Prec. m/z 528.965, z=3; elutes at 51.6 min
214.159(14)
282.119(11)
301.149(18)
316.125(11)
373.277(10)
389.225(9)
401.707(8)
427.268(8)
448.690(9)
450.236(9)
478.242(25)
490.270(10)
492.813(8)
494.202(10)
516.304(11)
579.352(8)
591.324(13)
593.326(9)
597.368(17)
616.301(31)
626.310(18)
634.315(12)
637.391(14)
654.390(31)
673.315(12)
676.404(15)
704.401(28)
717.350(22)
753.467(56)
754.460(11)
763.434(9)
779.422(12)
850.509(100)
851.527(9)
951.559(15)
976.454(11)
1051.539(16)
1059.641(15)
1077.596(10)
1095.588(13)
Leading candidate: [+57.0215]-IAFTGSTPVGSHILK
Probability: 0.70
Alternatives: nothing close
Fragment ions:
214.159(14) = n/a
282.119(11) = GSH internal
301.149(18) = n/a
316.125(11) = n/a
373.277(10) = y3
389.225(9) = n/a
401.707(8) = n/a
427.268(8) = n/a
448.690(9) = n/a
450.236(9) = n/a
478.242(25) = PVGSH internal
490.270(10) = b4
492.813(8) = n/a
494.202(10) = n/a
516.304(11) = n/a
579.352(8) = y5-H2O
591.324(13) = PVGSHI internal
593.326(9) = n/a
597.368(17) = y5
616.301(31) = b6-H2O
626.310(18) = n/a
634.315(12) = b6
637.391(14) = n/a
654.390(31) = y6
673.315(12) = n/a
676.404(15) = n/a
704.401(28) = n/a
717.350(22) = b7-H2O
753.467(56) = y7
754.460(11) = n/a
763.434(9) = n/a
779.422(12) = n/a
850.509(100) = y8
851.527(9) = n/a
951.559(15) = y9
976.454(11) = n/a
1051.539(16) = n/a
1059.641(15) = n/a
1077.596(10) = y11-H2O
1095.588(13) = n/a

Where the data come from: Proteins were cut into peptides with trypsin. What were the spectra measured on? timsTOF Pro.